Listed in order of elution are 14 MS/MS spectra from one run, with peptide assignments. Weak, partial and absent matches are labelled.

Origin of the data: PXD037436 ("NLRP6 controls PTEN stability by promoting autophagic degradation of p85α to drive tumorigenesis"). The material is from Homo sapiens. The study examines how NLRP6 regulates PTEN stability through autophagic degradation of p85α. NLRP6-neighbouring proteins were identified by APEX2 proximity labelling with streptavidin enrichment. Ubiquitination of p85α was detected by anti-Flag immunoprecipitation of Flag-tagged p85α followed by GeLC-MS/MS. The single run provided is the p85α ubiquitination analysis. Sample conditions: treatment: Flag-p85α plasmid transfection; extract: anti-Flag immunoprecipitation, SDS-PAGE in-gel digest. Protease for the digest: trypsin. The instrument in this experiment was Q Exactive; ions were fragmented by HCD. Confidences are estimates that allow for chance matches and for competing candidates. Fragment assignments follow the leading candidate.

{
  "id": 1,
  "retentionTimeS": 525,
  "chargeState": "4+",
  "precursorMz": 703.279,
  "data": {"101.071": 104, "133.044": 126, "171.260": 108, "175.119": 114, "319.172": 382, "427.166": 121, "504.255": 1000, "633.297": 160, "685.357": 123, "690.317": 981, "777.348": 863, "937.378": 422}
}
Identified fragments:
- y1+ +R, 175.12
- y3+ +GS, 319.17
- y5+ +GQ, 504.26
- y6+ +E, 633.30
- y7+ +G, 690.32
- y8+ +S, 777.35
- y9+ +C(cam), 937.38
- immonium Q, 101.07
- immonium C(cam), 133.04
Sequence: GSGGGQGSN(deam)GQGSSSHSSGGNQC(cam)SGEGQGSR - low, 45%; or GSGGGQGSNGQGSSSHSSGGN(deam)QC(cam)SGEGQGSR - very low, 5%; or anything else - low, 50%

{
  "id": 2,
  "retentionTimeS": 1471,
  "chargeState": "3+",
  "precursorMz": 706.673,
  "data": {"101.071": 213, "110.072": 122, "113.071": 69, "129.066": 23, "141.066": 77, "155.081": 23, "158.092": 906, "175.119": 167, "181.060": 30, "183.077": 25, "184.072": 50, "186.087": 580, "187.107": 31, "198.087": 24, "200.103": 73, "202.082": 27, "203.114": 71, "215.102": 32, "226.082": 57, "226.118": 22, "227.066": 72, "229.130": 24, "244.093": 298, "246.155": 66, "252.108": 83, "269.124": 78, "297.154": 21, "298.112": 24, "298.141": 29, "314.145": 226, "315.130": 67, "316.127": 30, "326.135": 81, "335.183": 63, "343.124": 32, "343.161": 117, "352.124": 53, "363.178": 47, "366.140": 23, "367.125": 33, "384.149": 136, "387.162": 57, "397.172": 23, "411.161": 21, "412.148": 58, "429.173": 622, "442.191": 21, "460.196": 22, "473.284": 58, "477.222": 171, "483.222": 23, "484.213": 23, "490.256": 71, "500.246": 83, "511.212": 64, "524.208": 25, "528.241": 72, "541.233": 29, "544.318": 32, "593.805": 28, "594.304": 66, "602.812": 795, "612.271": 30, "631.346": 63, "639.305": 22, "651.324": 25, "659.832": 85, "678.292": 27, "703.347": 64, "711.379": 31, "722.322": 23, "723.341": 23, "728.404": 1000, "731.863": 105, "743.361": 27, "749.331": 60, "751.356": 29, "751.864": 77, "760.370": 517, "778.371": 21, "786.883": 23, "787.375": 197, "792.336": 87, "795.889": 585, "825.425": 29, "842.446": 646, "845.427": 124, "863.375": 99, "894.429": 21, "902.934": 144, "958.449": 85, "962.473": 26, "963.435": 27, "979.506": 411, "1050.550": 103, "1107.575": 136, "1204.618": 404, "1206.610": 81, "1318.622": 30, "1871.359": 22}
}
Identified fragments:
- y1+ +R, 175.12
- y2+ +A, 246.16
- y4+ +NL, 473.28
- y5+ +A, 544.32
- y6+ +S, 631.35
- y7+ +P, 728.40
- y8+ +N, 842.45
- y9+ +H, 979.51
- y9++, 490.26
- y10+ +A, 1050.55
- y11+ +G, 1107.58
- y12+ +P, 1204.62
- y12++, 602.81
- y13++ +N, 659.83
- y14++ +S, 703.35
- y15++ +G, 731.86
- y16++ +G, 760.37
- y17++ +A, 795.89
- y18++ +V, 845.43
- y19++ +D, 902.93
- b2+ +(cam)-GA, 186.09
- b3+ +Q, 314.15
- b4+ +D, 429.17
- b5+ +V, 528.24
- y2-NH3+, 229.13
- y7-NH3+, 711.38
- y8-NH3+, 825.43
- y9-NH3+, 962.47
- y12-H2O++, 593.81
- y12-NH3++, 594.30
- y13-NH3++, 651.32
- y15-NH3++, 723.34
- y16-NH3++, 751.86
- y17-H2O++, 786.88
- y17-NH3++, 787.38
- y19-NH3++, 894.43
- y20-NH3++, 958.45
- b4-H2O+, 411.16
- b4-NH3+, 412.15
- b5-NH3+, 511.21
- b21-H2O++, 963.44
- a2+, 158.09
- a5+, 500.25
- internal AG, 129.07
- internal PG, 155.08
- internal SN-H2O, 184.07
- internal DV-CO, 187.11
- internal AQ, 200.10
- internal SN, 202.08
- internal DV, 215.10
- internal PGA, 226.12
- internal QD, 244.09
- internal HN, 252.11
- internal NPG, 269.12
- internal AQD, 315.13
- internal GGSN, 316.13
- internal QDV, 343.16
- internal PGAH, 363.18
- internal PGAHN, 477.22
- immonium Q, 101.07
- immonium H, 110.07
Sequence: (cam)-GAQDVAGGSNPGAHNPSANLAR - moderate, 70%; or anything else - very low, 30%

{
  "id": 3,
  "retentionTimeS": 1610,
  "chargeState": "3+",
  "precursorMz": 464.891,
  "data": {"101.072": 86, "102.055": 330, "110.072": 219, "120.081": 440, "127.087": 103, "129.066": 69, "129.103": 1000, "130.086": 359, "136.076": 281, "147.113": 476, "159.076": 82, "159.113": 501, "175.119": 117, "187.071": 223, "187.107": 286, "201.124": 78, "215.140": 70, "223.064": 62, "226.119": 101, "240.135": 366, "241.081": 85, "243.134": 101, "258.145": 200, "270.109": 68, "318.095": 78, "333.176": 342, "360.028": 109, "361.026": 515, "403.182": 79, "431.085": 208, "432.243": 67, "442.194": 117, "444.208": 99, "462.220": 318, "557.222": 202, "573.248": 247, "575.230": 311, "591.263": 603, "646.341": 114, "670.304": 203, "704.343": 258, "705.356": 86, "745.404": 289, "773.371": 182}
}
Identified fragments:
- y1+ +K, 147.11
- y3+ +GE, 333.18
- y4+ +E, 462.22
- y5+ +E, 591.26
- y6+ +L, 704.34
- b2+ +EK, 258.15
- b5+ +SDD, 575.23
- y1-H2O+, 129.10
- y1-NH3+, 130.09
- y4-H2O+, 444.21
- y5-H2O+, 573.25
- b2-H2O+, 240.14
- b4-H2O+, 442.19
- b5-H2O+, 557.22
- b6-H2O+, 670.30
- a1+, 102.06
- internal EG-CO, 159.08
- internal EG, 187.07
- internal LE-CO, 215.14
- internal LE, 243.13
- internal SDD, 318.10
Sequence: EKSDDILEEGEK via the M+1 peak - very high, 99%
Modifications: none
Molecular formula: C57H94N14O26
Intensity explained: 59%
Backbone bonds with an ion: 7 of 11
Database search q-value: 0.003
Taxon: Homo sapiens

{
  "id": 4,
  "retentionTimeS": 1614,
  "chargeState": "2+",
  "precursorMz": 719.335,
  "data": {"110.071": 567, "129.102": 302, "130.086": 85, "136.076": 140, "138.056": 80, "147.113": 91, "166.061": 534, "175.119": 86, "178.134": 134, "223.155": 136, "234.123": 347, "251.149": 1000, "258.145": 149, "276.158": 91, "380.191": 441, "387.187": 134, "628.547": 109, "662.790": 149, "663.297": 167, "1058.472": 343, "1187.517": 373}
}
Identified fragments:
- y1+ +K, 147.11
- y2+ +E, 276.16
- y8+, 1058.47
- y9+ +E, 1187.52
- y10++ +H, 662.79
- b2+ +LH, 251.15
- b3+ +E, 380.19
- y1-H2O+, 129.10
- y1-NH3+, 130.09
- y2-H2O+, 258.15
- y3-H2O+, 387.19
- y5-NH3+, 663.30
- a2+, 223.16
- immonium H, 110.07
- immonium Y, 136.08
Sequence: LHEYNTQFQ(deam)EK - low, 45%; or LHEYN(deam)TQFQEK - very low, 35%; or LHEYNTQ(deam)FQEK - very low, 10%
The doubt is over which residue is modified.
Taxon: Homo sapiens

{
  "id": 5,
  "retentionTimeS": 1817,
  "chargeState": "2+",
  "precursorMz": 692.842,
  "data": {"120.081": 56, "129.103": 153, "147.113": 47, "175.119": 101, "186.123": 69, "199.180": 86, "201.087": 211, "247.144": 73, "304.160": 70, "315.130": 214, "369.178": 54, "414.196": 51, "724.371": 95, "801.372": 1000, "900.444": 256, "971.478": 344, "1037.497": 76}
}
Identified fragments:
- y1+ +R, 175.12
- y2+ +E, 304.16
- y7+, 801.37
- y8+ +V, 900.44
- y9+ +A, 971.48
- b2+ +AE, 201.09
- b3+ +N, 315.13
- b4+ +V, 414.20
- internal PEAA, 369.18
Sequence: AENVAVPEAAEER - very high, 99%
Modifications: none
Molecular formula: C57H93N17O23
Intensity explained: 78%
Backbone bonds with an ion: 7 of 12
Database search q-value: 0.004
Taxon: Homo sapiens

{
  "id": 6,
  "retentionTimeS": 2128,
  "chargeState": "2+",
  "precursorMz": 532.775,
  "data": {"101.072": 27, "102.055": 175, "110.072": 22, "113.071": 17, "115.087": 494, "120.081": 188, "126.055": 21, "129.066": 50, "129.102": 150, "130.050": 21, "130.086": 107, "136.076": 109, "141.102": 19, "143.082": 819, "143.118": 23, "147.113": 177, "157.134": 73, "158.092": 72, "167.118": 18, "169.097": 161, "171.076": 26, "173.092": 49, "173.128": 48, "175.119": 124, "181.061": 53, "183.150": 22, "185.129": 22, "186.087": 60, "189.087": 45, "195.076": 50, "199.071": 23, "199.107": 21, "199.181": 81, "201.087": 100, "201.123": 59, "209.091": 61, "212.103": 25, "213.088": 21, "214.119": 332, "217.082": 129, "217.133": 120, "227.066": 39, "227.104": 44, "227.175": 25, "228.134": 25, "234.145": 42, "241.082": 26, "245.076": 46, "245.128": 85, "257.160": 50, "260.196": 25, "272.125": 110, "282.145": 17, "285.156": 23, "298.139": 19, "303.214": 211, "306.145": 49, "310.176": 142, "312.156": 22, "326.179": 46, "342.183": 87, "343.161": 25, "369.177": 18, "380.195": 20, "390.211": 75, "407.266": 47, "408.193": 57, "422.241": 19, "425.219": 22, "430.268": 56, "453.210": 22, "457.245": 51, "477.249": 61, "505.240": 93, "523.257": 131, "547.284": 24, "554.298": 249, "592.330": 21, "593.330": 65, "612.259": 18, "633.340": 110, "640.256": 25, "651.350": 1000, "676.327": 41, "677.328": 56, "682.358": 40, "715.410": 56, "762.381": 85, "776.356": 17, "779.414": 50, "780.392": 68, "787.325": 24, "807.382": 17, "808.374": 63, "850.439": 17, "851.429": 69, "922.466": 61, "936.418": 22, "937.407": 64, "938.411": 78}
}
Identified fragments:
- y1+ +K, 147.11
- y2+ +Y, 310.18
- y3+ +F, 457.25
- y4+ +P, 554.30
- y5+ +P, 651.35
- y5++, 326.18
- y6+ +E, 780.39
- y7+ +A, 851.43
- y8+ +A, 922.47
- b2+ +AA, 143.08
- b3+ +A, 214.12
- b4+ +A, 285.16
- y1-H2O+, 129.10
- y1-NH3+, 130.09
- y6-H2O+, 762.38
- a2+, 115.09
- a4+, 257.16
- internal AE-CO, 173.09
- internal EP-CO, 199.11
- internal AE, 201.09
- internal EP-H2O, 209.09
- internal PF-CO, 217.13
- internal EP, 227.10
- internal PF, 245.13
- internal AAE, 272.13
- internal AEP, 298.14
- internal PPF, 342.18
- internal AAAE, 343.16
- internal AAEP, 369.18
- internal PFY, 408.19
- immonium E, 102.06
- immonium F, 120.08
- immonium Y, 136.08
Sequence: AAAAEPPFYK - very high, 99%
Modifications: none
Molecular formula: C51H73N11O14
Intensity explained: 62%
Backbone bonds with an ion: 8 of 9
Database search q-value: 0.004
Taxon: Homo sapiens

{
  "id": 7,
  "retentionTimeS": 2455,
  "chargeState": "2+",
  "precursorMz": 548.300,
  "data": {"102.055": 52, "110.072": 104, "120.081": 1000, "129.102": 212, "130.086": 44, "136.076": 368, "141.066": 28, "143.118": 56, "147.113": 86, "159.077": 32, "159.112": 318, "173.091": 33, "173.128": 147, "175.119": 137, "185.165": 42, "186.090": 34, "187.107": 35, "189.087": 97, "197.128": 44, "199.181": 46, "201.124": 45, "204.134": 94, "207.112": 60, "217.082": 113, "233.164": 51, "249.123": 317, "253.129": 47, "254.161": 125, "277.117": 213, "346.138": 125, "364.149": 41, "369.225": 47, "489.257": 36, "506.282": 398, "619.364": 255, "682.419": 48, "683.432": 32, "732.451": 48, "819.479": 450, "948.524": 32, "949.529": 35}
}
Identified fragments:
- y2+ +PH, 253.13
- y4+ +PR, 506.28
- y5+ +L, 619.36
- y6+ +I, 732.45
- y7+ +S, 819.48
- y8+ +E, 948.52
- b2+ +FE, 277.12
- b3+ +S, 364.15
- y4-NH3+, 489.26
- b3-H2O+, 346.14
- a2+, 249.12
- internal SI-CO, 173.13
- internal ES-CO, 189.09
- internal SI, 201.12
- internal ES, 217.08
- internal PR, 254.16
- immonium E, 102.06
- immonium H, 110.07
- immonium F, 120.08
- y8+ 13C, 949.53
Sequence: FESILPRPH - very high, 99%
Modifications: none
Molecular formula: C51H78N14O13
Intensity explained: 67%
Backbone bonds with an ion: 6 of 8
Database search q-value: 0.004
Taxon: Homo sapiens

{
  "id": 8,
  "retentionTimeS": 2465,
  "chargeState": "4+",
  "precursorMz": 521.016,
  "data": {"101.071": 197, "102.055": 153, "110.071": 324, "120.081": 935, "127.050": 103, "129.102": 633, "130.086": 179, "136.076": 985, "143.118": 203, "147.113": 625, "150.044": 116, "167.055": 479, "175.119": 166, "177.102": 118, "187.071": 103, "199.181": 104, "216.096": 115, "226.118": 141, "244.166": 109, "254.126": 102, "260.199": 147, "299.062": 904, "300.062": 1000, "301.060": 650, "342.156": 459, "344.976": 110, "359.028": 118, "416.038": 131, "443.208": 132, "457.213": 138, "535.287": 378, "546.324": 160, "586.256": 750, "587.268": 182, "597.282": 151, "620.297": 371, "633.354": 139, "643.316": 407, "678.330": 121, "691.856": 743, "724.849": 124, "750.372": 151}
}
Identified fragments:
- y1+ +K, 147.11
- y2+ +L, 260.20
- y5+ +ASQ, 546.32
- y6+ +S, 633.35
- y12++, 691.86
- b3+ +(cam)-NRE, 457.21
- b4+ +E, 586.26
- b10++, 643.32
- b11++ +Y, 724.85
- y1-H2O+, 129.10
- y1-NH3+, 130.09
- b7-H2O++, 443.21
- internal SQ, 216.10
- immonium Q, 101.07
- immonium E, 102.06
- immonium F, 120.08
- immonium Y, 136.08
Sequence: (cam)-NREELGFRPEYSASQLK - moderate, 70%; or anything else - very low, 30%

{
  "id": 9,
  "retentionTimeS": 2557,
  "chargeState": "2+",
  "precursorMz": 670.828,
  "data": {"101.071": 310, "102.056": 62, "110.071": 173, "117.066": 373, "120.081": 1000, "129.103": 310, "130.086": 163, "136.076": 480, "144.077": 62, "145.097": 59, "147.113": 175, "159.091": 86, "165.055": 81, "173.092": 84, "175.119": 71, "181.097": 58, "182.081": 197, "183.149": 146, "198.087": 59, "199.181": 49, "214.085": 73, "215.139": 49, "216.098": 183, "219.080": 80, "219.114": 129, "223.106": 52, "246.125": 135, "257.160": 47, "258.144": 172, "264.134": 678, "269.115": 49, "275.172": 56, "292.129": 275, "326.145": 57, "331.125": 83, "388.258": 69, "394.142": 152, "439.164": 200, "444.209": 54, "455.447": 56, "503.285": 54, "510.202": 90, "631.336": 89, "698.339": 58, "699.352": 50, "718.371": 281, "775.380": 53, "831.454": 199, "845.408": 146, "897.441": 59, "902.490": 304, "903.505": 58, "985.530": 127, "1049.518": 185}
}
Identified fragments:
- y1+ +K, 147.11
- y2+ +Q, 275.17
- y3+ +I, 388.26
- y4+ +D, 503.29
- y5+ +Q, 631.34
- y6+ +S, 718.37
- y7+ +L, 831.45
- y8+ +A, 902.49
- y9+ +M(ox), 1049.52
- b2+ +(cam)-SF, 292.13
- b3+ +M(ox), 439.16
- b4+ +A, 510.20
- y1-H2O+, 129.10
- y1-NH3+, 130.09
- y2-H2O+, 257.16
- y2-NH3+, 258.14
- y9-CH4SO+, 985.53
- a1+, 117.07
- a2+, 264.13
- internal SQ-H2O, 198.09
- internal SQ, 216.10
- internal M(ox)A, 219.08
- internal SQD, 331.13
- internal LSQD, 444.21
- immonium Q, 101.07
- immonium F, 120.08
Sequence: (cam)-SFM(ox)ALSQDIQK - moderate, 70%; or anything else - very low, 30%

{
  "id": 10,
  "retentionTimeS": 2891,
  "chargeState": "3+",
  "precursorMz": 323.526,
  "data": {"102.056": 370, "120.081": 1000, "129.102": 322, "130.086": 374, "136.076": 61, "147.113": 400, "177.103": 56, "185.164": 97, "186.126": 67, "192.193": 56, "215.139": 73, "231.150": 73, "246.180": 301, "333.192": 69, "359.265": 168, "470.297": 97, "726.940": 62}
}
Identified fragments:
- y1+ +K, 147.11
- y2+ +V, 246.18
- y3+ +L, 359.27
- b3+ +KFG, 333.19
- y1-H2O+, 129.10
- y1-NH3+, 130.09
- y4-H2O+, 470.30
- immonium E, 102.06
- immonium F, 120.08
Sequence: KFGFELVK via the M+1 peak - very high, 99%
Modifications: none
Molecular formula: C48H74N10O11
Intensity explained: 85%
Backbone bonds with an ion: 4 of 7
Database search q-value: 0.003
Taxon: Homo sapiens

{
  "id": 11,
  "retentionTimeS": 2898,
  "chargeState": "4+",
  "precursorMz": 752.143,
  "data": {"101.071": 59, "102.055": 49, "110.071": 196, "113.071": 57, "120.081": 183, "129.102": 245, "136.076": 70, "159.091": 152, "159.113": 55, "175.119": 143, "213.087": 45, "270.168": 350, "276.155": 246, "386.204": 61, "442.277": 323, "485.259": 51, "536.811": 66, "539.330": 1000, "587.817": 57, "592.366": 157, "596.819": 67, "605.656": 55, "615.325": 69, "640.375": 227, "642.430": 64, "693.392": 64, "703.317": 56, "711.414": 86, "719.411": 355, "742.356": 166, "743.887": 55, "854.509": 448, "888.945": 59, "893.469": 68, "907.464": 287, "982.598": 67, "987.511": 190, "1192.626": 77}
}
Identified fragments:
- y1+ +R, 175.12
- y4+ +PVA, 442.28
- y5+ +P, 539.33
- y5++, 270.17
- y6+ +T, 640.38
- y7+ +A, 711.41
- y12+, 1192.63
- y12++, 596.82
- y17++, 888.95
- b11+, 987.51
- b13++ +LE, 615.33
- b18++, 907.46
- y7-H2O+, 693.39
- y9-H2O+, 893.47
- y12-H2O++, 587.82
- b11-H2O++, 485.26
- a2+, 159.11
- immonium E, 102.06
- immonium H, 110.07
- immonium F, 120.08
Sequence: VSAGR(me2)GSISSGLEFVSHNPPSEAATPPVAR - very low, 35%; or anything else - moderate, 65%

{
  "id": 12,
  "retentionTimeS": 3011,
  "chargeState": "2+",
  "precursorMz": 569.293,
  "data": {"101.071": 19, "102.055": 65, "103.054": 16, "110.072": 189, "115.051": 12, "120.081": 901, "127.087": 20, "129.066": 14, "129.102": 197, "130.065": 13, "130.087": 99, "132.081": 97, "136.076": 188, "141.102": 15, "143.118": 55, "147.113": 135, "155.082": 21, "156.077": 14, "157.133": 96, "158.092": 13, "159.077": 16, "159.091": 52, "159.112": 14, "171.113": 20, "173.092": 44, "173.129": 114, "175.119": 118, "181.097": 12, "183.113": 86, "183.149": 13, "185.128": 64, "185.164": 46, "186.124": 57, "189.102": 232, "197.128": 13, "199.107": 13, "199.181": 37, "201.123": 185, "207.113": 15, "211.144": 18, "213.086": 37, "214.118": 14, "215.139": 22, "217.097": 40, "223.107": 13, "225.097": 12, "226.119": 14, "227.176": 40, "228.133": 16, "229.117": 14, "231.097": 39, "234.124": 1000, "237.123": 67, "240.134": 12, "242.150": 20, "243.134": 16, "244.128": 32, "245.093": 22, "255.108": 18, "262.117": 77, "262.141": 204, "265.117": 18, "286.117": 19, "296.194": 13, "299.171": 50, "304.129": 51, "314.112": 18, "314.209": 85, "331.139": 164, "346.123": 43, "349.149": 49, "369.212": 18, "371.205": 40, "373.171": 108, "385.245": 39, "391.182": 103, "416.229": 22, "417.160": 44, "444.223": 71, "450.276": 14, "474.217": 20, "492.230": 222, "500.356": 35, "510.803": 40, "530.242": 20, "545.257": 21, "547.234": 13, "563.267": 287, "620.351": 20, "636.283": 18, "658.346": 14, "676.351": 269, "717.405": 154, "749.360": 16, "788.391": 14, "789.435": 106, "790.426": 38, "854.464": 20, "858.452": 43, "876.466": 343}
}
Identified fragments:
- y1+ +K, 147.11
- y2+ +D, 262.14
- y3+ +E, 391.18
- y4+ +T, 492.23
- y5+ +A, 563.27
- y6+ +L, 676.35
- y7+ +L, 789.44
- y8+ +S, 876.47
- b1+ +(cam)-G, 115.05
- b2+ +F, 262.12
- b3+ +S, 349.15
- y1-H2O+, 129.10
- y1-NH3+, 130.09
- y2-H2O+, 244.13
- y3-H2O+, 373.17
- y4-H2O+, 474.22
- y5-H2O+, 545.26
- y6-H2O+, 658.35
- b3-H2O+, 331.14
- b4-H2O+, 444.22
- a2+, 234.12
- internal AT-H2O, 155.08
- internal LA-CO, 157.13
- internal AT, 173.09
- internal SL-CO, 173.13
- internal SL-H2O, 183.11
- internal LA, 185.13
- internal LL-CO, 199.18
- internal SL, 201.12
- internal TE-H2O, 213.09
- internal LL, 227.18
- internal TE, 231.10
- internal SLL-H2O, 296.19
- internal SLL, 314.21
- internal TED, 346.12
- internal SLLA, 385.25
- internal ATED, 417.16
- immonium E, 102.06
- immonium F, 120.08
Sequence: (cam)-GFSLLATEDK - high, 85%; or anything else - very low, 15%
Modifications: carbamidomethylation on the N-terminus
Molecular formula: C50H80N12O18
Intensity explained: 71%
Backbone bonds with an ion: 9 of 9
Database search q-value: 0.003
Taxon: Homo sapiens

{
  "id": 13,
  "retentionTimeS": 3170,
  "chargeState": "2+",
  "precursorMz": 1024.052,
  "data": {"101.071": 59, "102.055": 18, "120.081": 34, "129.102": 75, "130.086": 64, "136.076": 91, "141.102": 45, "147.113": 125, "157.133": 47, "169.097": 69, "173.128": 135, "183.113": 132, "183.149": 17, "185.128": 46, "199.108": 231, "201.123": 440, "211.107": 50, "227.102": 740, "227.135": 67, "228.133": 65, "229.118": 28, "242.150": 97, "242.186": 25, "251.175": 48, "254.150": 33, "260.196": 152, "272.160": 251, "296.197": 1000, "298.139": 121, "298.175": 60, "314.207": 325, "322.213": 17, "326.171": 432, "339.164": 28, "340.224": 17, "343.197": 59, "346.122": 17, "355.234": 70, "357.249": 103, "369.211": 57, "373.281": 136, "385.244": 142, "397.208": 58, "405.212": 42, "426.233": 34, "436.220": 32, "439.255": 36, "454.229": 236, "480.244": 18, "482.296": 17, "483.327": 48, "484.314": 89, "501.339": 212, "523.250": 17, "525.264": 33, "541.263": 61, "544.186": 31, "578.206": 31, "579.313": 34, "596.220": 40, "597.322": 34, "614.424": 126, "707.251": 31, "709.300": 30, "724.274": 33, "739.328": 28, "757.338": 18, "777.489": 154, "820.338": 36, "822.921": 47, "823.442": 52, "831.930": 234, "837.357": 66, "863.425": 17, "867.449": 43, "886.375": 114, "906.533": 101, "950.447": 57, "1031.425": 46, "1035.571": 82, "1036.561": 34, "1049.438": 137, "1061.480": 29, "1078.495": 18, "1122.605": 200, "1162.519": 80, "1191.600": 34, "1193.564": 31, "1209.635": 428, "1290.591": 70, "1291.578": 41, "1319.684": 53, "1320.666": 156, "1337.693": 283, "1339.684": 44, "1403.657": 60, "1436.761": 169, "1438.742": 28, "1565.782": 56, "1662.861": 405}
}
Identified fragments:
- y1+ +K, 147.11
- y2+ +L, 260.20
- y3+ +L, 373.28
- y4+ +Q, 501.34
- y5+ +I, 614.42
- y6+ +Y, 777.49
- y7+ +E, 906.53
- y8+ +E, 1035.57
- y9+ +S, 1122.61
- y10+ +S, 1209.64
- y11+ +Q, 1337.69
- y12+ +V, 1436.76
- y14+ +PE, 1662.86
- y14++, 831.93
- y15++ +A, 867.45
- b2+ +IS, 201.12
- b3+ +L, 314.21
- b4+ +A, 385.24
- b5+ +P, 482.30
- y1-H2O+, 129.10
- y1-NH3+, 130.09
- y2-H2O+, 242.19
- y4-H2O+, 483.33
- y4-NH3+, 484.31
- y11-H2O+, 1319.68
- y11-NH3+, 1320.67
- y14-H2O++, 822.92
- b2-H2O+, 183.11
- b3-H2O+, 296.20
- a2+, 173.13
- a4+, 357.25
- internal AP-CO, 141.10
- internal LA-CO, 157.13
- internal AP, 169.10
- internal LA, 185.13
- internal PE-CO, 199.11
- internal EV-H2O, 211.11
- internal PE, 227.10
- internal VQ, 228.13
- internal EV, 229.12
- internal IQ, 242.15
- internal SLA-H2O, 254.15
- internal SLA, 272.16
- internal APE, 298.14
- internal PEV, 326.17
- internal SEE, 346.12
- internal IQL, 355.23
- internal SLAP, 369.21
- internal APEV, 397.21
- internal YIQ, 405.21
- internal PEVQ, 454.23
- internal PEVQS, 541.26
- immonium Q, 101.07
- immonium E, 102.06
- immonium Y, 136.08
Sequence: ISLAPEVQSSEEYIQLLK - very high, 99%
Modifications: none
Molecular formula: C92H151N21O31
Intensity explained: 82%
Backbone bonds with an ion: 16 of 17
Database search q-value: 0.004
Taxon: Homo sapiens

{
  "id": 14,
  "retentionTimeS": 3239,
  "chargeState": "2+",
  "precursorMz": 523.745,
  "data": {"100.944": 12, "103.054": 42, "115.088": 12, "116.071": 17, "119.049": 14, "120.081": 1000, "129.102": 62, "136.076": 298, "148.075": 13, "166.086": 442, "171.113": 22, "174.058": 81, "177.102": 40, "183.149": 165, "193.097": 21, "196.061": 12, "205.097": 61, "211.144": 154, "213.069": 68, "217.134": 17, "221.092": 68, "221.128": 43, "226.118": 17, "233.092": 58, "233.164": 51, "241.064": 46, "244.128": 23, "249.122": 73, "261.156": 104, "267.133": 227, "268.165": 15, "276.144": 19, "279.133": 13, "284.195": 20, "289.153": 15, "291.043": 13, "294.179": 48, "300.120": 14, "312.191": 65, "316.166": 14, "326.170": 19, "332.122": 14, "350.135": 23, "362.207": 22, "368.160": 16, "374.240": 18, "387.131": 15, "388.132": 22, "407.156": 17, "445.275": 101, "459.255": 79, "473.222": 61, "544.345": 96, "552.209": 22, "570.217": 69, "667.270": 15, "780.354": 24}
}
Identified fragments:
- y1+ +F, 166.09
- y2+ +T, 267.13
- b2+ +YG, 221.09
- b3+ +F, 368.16
- b5+ +SD, 570.22
- b6+ +P, 667.27
- b7+ +L, 780.35
- y1-H2O+, 148.08
- y2-H2O+, 249.12
- y3-H2O+, 362.21
- y4-H2O+, 459.26
- b5-H2O+, 552.21
- a2+, 193.10
- internal GF-CO, 177.10
- internal PL-CO, 183.15
- internal GF, 205.10
- internal PL, 211.14
- internal PLT-H2O, 294.18
- internal SDP, 300.12
- internal PLT, 312.19
- internal DPL, 326.17
- internal FSD-H2O, 332.12
- internal FSD, 350.14
- internal GFSD, 407.16
- immonium F, 120.08
- immonium Y, 136.08
Sequence: YGFSDPLTF - very high, 99%
Modifications: none
Molecular formula: C51H67N9O15
Intensity explained: 73%
Backbone bonds with an ion: 6 of 8
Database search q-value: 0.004